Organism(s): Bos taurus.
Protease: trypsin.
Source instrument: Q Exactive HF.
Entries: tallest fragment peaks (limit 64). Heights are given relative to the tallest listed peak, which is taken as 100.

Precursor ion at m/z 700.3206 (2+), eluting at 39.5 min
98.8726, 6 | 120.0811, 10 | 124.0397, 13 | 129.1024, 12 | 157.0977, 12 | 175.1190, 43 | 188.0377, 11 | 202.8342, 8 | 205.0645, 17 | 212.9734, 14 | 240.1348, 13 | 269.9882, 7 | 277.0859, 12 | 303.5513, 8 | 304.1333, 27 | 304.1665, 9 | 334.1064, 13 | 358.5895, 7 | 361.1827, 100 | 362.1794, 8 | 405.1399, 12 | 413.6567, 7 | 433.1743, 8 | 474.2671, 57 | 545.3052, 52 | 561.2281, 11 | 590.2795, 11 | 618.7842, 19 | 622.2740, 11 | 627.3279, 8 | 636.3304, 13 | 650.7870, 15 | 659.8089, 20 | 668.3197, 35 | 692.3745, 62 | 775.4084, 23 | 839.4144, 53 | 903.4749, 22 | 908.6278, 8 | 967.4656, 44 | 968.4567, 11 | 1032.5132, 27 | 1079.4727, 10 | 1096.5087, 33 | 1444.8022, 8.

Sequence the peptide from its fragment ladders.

A precursor at m/z 700.3206 with charge 2+ means a neutral mass of 1398.627 Da.

y ladder (C-terminus first), start = water + proton (19.018):
y1 175.1190: +156.1012 = R
y2 304.1665: +129.0475 = E
y3 361.1827: +57.0162 = G
y4 474.2671: +113.0844 = L/I
y5 545.3052: +71.0381 = A
y6 692.3745: +147.0693 = F
y7 839.4144: +147.0399 = M(+15.99)
y8 967.4656: +128.0512 = Q
y9 1096.5087: +129.0431 = E
Delta (MH+ - last y): 303.13 = a gap that may be M(+15.99) + R (this step gives no order)

We read the b series from the N-terminus, starting from a proton (1.007):
b? 157.0977: +156.0904 = a gap that may be R, or G + V (this step gives no order)
b? 304.1333: +147.0356 = M(+15.99)
b? 433.1743: +129.0410 = E
b? 561.2281: +128.0538 = Q

The steps fix <gap 156.0904>M[Oxidation]EQM[Oxidation]FALGER, where a mass stands for residues that they leave open. Each L may be isoleucine.

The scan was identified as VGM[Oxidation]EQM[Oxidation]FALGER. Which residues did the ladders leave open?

156.0904 = VG (calculated 156.090)
Total: 1398.627 Da calculated, 1398.627 Da from the precursor.

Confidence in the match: almost certain
Peak identities: 175.12 [y1], 304.17 [y2], 361.18 [y3], 474.27 [y4], 545.31 [y5], 692.37 [y6], 839.41 [y7], 967.47 [y8], 1096.51 [y9], 622.27 [y10^2], 650.79 [y11^2], 157.10 [b2], 304.13 [b3], 433.17 [b4], 561.23 [b5], 775.41 [y7-64], 903.47 [y8-64], 1032.51 [y9-64], 590.28 [y10-64^2], 618.78 [y11-64^2], 240.13 [b3-64], 129.10 [a2], 668.32 [prec-64^2], 205.06 [int. GM[Oxidation]], 277.09 [int. M[Oxidation]E], 334.11 [int. GM[Oxidation]E], 120.08 [F immonium]